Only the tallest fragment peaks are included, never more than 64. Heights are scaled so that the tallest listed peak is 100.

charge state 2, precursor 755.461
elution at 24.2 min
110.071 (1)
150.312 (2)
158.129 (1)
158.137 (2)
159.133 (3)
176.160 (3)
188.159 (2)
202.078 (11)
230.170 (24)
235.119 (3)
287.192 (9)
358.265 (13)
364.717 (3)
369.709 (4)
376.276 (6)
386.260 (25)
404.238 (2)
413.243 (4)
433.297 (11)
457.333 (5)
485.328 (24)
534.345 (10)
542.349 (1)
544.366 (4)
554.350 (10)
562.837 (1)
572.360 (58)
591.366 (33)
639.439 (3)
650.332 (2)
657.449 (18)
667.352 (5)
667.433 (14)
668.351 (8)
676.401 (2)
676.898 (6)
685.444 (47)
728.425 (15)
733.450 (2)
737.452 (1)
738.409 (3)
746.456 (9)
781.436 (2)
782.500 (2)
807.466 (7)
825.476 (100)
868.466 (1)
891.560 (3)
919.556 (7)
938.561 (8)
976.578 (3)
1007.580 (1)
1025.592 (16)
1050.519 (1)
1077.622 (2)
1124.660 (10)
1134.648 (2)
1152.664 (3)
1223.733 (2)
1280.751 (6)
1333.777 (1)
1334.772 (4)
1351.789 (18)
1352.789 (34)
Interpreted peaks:
m/z 110.071: immonium H
m/z 230.170: intact tag
m/z 235.119: int(PH)
m/z 287.192: b1
m/z 358.265: a2
m/z 364.717: y5^2
m/z 376.276: y1
m/z 386.260: b2
m/z 404.238: y6-18^2
m/z 413.243: y6^2
m/z 433.297: y2
m/z 457.333: a3
m/z 485.328: b3
m/z 534.345: y3
m/z 544.366: a4
m/z 554.350: b4-18
m/z 562.837: y9^2
m/z 572.360: b4
m/z 591.366: y4
m/z 657.449: a5
m/z 667.433: b5-18
m/z 685.444: b5
m/z 728.425: y5
m/z 746.456: parent-18^2
m/z 782.500: b6
m/z 807.466: y6-18
m/z 825.476: y6
m/z 891.560: a7
m/z 919.556: b7
m/z 938.561: y7
m/z 976.578: b8
m/z 1007.580: y8-18
m/z 1025.592: y8
m/z 1077.622: b9
m/z 1124.660: y9
m/z 1134.648: b10
m/z 1223.733: y10
Possible identities: {"[+229.1629]-GVVSLPHGTGK[+229.1629]": 0.99}
Intensity explained: 79% | Bond coverage: 10 of 10 | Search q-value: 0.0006 | Neutral mass: 1508.907 Da | Order taken from the database: none

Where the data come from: The origin of the sample is Chryseobacterium sp. P567. Conditions of this sample: strain: WX1; material: cells; time: 24 h; medium: doxycycline degradation medium. Digestion protease: trypsin. Peptides were fragmented with HCD and the spectra were recorded on Orbitrap Exploris 480.